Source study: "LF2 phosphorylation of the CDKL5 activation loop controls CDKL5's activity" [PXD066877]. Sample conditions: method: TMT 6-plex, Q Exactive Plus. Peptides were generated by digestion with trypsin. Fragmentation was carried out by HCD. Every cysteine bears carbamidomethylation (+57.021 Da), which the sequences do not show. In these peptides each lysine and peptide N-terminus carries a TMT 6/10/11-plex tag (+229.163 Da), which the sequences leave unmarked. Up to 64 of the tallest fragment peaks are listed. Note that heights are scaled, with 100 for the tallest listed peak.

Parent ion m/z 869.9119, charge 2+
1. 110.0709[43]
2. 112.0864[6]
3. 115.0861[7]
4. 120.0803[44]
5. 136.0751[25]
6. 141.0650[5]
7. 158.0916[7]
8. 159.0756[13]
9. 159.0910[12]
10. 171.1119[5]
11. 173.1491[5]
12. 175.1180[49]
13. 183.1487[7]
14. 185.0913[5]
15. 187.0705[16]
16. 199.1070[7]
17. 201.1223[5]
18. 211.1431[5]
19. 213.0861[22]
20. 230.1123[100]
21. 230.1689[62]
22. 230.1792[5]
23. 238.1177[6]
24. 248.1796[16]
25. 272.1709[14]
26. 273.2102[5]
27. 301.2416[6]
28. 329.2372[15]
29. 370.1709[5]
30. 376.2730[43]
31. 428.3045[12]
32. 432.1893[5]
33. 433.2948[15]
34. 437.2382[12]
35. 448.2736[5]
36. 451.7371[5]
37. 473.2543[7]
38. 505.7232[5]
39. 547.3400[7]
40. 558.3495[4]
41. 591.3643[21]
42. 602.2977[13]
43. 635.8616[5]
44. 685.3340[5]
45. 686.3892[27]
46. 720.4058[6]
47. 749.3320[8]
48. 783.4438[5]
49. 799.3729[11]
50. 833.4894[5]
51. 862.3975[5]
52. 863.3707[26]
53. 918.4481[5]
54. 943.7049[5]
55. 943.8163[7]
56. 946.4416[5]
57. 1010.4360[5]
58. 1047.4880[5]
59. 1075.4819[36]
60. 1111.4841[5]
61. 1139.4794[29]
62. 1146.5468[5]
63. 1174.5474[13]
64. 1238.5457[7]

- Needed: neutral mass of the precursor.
  1737.809 Da, found by subtracting 1.00728 from the m/z and multiplying the difference by 2.

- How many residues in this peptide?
  Residue count: 13.

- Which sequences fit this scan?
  {"QDEM(+15.99)NFEVLGTPN": "99%"}

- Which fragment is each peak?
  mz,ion
230.11,y(2)
473.25,b(2)
602.30,b(3)
749.33,b(4)
863.37,b(5)
1010.44,b(6)
1139.48,b(7)
1238.55,b(8)
213.09,y(2)-NH3
370.17,y(4)-H2O
685.33,b(4)-CH4SO
799.37,b(5)-CH4SO
946.44,b(6)-CH4SO
1075.48,b(7)-CH4SO
1174.55,b(8)-CH4SO
1111.48,a(7)
120.08,imm. F
230.17,cleaved tag